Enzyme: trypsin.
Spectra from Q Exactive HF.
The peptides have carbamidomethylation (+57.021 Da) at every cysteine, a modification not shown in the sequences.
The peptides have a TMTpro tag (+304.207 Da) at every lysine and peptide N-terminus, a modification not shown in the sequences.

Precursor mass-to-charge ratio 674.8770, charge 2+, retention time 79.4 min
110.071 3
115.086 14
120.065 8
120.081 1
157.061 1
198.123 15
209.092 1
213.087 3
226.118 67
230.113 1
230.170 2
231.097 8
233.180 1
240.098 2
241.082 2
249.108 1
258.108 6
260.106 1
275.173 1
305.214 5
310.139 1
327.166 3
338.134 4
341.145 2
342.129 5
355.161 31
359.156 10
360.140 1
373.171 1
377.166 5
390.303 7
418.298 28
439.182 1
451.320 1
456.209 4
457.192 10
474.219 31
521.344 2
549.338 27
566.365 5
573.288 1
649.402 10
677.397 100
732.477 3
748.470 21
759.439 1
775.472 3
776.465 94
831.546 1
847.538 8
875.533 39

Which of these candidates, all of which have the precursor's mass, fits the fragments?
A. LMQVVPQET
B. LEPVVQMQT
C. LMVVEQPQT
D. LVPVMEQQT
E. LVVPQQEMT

A = LMQVVPQET.

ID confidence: 0.99
Fragment annotation:
* 120.065 = y1
* 249.108 = y2
* 377.166 = y3
* 474.219 = y4
* 573.288 = y5
* 418.298 = b1
* 549.338 = b2
* 677.397 = b3
* 776.465 = b4
* 875.533 = b5
* 231.097 = y2-18
* 359.156 = y3-18
* 360.140 = y3-17
* 456.209 = y4-18
* 457.192 = y4-17
* 759.439 = b4-17
* 390.303 = a1
* 521.344 = a2
* 649.402 = a3
* 748.470 = a4
* 847.538 = a5
* 198.123 = PQ-28 internal
* 226.118 = PQ internal
* 230.113 = QE-28 internal
* 240.098 = QE-18 internal
* 258.108 = QE internal
* 260.106 = MQ internal
* 355.161 = PQE internal
* 305.214 = cleaved tag